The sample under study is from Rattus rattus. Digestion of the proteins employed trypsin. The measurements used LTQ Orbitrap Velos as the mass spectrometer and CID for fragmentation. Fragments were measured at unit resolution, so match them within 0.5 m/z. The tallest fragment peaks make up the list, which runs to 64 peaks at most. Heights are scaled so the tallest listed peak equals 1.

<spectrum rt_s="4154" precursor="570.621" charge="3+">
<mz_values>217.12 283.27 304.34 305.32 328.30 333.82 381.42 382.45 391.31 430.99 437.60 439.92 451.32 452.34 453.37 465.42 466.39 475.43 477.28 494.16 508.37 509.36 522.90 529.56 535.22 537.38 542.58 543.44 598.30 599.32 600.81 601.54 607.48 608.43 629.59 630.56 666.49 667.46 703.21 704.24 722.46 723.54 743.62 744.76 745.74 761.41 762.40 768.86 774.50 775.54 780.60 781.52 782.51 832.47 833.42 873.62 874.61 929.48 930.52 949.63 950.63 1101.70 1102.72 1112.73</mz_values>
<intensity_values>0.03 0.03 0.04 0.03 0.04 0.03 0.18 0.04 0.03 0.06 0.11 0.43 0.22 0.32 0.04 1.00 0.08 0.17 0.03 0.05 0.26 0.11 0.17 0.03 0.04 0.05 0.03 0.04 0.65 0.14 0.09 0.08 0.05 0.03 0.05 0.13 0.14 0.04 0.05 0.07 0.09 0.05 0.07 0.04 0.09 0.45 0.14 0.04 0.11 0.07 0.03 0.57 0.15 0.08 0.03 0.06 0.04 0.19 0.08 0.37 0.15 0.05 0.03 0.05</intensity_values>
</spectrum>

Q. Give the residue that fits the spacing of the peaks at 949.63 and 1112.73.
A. The step is 163.10; tyrosine (Y) has residue mass 163.06 and matches it.

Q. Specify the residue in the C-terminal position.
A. Arginine, R.

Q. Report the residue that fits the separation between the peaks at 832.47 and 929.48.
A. The residue matching the gap of 97.01 is proline (P), residue mass 97.05.

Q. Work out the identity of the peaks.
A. [(304.34, "y2"), (451.32, "y3"), (598.30, "y4"), (761.41, "y5"), (381.42, "y5 2+"), (832.47, "y6"), (929.48, "y7"), (465.42, "y7 2+"), (522.90, "y8 2+"), (452.34, "b1"), (666.49, "b3"), (781.52, "b4"), (439.92, "b5 2+"), (949.63, "b6"), (475.43, "b6 2+"), (1112.73, "b7"), (630.56, "b8 2+"), (537.38, "a2"), (453.37, "b1 iso1"), (599.32, "y4 iso1"), (667.46, "b3 iso1"), (762.40, "y5 iso1"), (782.51, "b4 iso1"), (833.42, "y6 iso1"), (930.52, "y7 iso1"), (950.63, "b6 iso1")]

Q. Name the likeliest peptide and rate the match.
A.
1) [+304.2054]-FITDPAYFM[+15.9949]ER: 99%

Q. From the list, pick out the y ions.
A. y2, y3, y4, y5, y6, y7 and y8.

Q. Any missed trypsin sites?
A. No, none.